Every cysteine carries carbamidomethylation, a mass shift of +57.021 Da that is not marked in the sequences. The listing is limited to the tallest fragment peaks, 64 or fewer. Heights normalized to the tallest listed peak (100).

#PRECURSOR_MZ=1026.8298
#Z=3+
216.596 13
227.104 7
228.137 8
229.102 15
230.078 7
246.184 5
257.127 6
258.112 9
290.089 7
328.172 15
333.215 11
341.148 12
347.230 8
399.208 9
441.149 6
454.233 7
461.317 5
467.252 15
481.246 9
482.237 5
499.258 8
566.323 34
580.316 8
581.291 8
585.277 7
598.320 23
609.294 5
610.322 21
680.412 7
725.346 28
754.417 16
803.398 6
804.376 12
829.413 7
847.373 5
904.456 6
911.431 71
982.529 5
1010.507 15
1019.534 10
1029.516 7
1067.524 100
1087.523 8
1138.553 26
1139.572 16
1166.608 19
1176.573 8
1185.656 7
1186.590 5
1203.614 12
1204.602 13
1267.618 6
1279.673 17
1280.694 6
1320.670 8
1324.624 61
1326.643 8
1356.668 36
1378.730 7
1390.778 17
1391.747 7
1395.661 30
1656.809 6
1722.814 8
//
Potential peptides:
- EAGQLVGVDLSTGEPMVAGEAGVWDNYSVK [99%]
Calculated monoisotopic mass: 3077.4652 Da | Matched intensity: 64% | Backbone bonds with an ion: 17 of 29 | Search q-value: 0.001 | Neutral mass: 3077.468 Da | Stretches of unproven order: E1-G3, Q4-L5, G7-V8, D9-L10, S11-E14, P15-V17, N26-Y27, V29-K30
Assigned peaks:
227.10	int(EP)
228.14	int(VAG)
229.10	int(PM)
230.08	int(DN)
246.18	y2
257.13	int(AGQ)
258.11	b3
328.17	int(PMV)
333.22	y3
399.21	int(PMVA)
481.25	b5-H2O
482.24	b5-NH3
499.26	b5
580.32	b6-H2O
581.29	b6-NH3
585.28	int(PMVAGE)
598.32	b6
610.32	y5
725.35	y6
754.42	b8
804.38	y15-H2O²⁺
911.43	y7
982.53	b10
1010.51	y8
1067.52	y9
1138.55	y10
1267.62	y11
1324.62	y12
1356.67	b14
1395.66	y13
1722.81	y16

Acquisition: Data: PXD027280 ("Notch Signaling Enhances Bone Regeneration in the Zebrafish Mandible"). The sample derives from Danio rerio. Homogenized mandible tissue protein (200 µg) digested by FASP with LysC and trypsin, C18 desalted; nanoUPLC 180 min reversed-phase gradient on Q Exactive HF, positive ESI, Top15 data-dependent HCD. The sample: material: regenerating mandible tissue. Cleaved with trypsin. MS/MS acquired on Q Exactive HF. Peaks come from MaxQuant's processed lists, in which most multiply charged fragments are given as 1+.